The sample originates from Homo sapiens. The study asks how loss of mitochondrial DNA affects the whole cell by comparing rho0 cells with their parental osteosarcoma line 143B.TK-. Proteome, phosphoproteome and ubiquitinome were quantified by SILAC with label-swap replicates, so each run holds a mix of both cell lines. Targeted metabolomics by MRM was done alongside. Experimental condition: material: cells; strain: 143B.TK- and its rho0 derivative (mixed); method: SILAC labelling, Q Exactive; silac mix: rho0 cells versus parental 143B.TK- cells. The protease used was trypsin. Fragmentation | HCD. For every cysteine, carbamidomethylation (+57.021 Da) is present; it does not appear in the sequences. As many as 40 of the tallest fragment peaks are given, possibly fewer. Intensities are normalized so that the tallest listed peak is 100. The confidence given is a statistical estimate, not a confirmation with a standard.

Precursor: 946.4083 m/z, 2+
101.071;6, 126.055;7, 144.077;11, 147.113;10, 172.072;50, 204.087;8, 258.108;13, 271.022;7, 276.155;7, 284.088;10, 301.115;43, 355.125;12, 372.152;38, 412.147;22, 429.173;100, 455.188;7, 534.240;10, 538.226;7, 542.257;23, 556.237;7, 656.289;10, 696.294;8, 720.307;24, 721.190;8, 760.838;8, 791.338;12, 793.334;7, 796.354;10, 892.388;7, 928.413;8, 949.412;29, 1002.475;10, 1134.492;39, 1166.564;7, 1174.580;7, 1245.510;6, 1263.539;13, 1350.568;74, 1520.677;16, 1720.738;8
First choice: [Carbamyl]-QEAGISEGQGTAGEEEEK (prob. 99%)
Modifications: carbamylation on the N-terminus | Calculated monoisotopic mass: 1890.8079 Da | Precursor mass error: -3.1 ppm | Matched intensity: 84% | Backbone bonds with an ion: 14 of 17 | Order not fixed by the main ion series: G8-Q9, G13-E14
Peaks accounted for:
  101.071 imm Q
  144.077 a1
  147.113 y1
  172.072 b1
  258.108 internal EAG
  276.155 y2
  284.088 b2-NH3
  301.115 b2
  355.125 b3-NH3
  372.152 b3
  412.147 b4-NH3
  429.173 b4
  534.240 y4
  542.257 b5
  720.307 y6
  760.838 y15++
  791.338 y7
  796.354 y16++
  892.388 y8
  949.412 y9
  1134.492 y11
  1263.539 y12
  1350.568 y13
  1520.677 y15
  1720.738 y17